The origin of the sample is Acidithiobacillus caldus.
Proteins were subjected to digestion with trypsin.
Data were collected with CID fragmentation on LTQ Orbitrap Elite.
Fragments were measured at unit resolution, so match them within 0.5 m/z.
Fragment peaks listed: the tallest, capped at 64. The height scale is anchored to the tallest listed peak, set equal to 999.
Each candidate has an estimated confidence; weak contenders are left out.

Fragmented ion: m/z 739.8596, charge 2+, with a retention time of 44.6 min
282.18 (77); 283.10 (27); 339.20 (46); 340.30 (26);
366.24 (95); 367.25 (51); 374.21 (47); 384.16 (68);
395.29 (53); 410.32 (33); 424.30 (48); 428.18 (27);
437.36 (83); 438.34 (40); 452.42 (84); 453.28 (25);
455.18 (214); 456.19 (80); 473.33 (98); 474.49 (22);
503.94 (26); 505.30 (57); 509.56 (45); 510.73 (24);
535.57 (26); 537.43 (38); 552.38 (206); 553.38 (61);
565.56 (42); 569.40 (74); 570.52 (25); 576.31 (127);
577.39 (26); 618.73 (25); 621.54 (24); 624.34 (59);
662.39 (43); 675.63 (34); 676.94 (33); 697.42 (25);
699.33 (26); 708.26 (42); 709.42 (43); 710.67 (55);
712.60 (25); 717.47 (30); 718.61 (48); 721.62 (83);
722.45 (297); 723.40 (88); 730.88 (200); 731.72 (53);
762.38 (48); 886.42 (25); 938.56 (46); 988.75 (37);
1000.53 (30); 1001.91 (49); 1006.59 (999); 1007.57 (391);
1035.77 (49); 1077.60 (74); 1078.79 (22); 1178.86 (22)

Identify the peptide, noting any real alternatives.
EGNTAPFSVAMAQR
Confidence: firm
Competing matches: none

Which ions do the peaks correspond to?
{"505.30": "y4", "576.31": "y5 +A", "762.38": "y7 +SV", "1006.59": "y9 +PF", "1077.60": "y10 +A", "473.33": "b5", "717.47": "b7 +PF", "384.16": "b4-H2O", "455.18": "b5-H2O", "552.38": "b6-H2O", "699.33": "b7-H2O", "886.42": "b9-NH3", "730.88": "parent-H2O++", "474.49": "b5 isotope", "577.39": "y5 isotope", "1007.57": "y9 isotope", "1078.79": "y10 isotope"}

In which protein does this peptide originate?
Roadblock/LAMTOR2 domain-containing protein (BAE27_11950, A0A1E7YKG0), residues 43 to 56 (other genes whose proteins hold it: 1).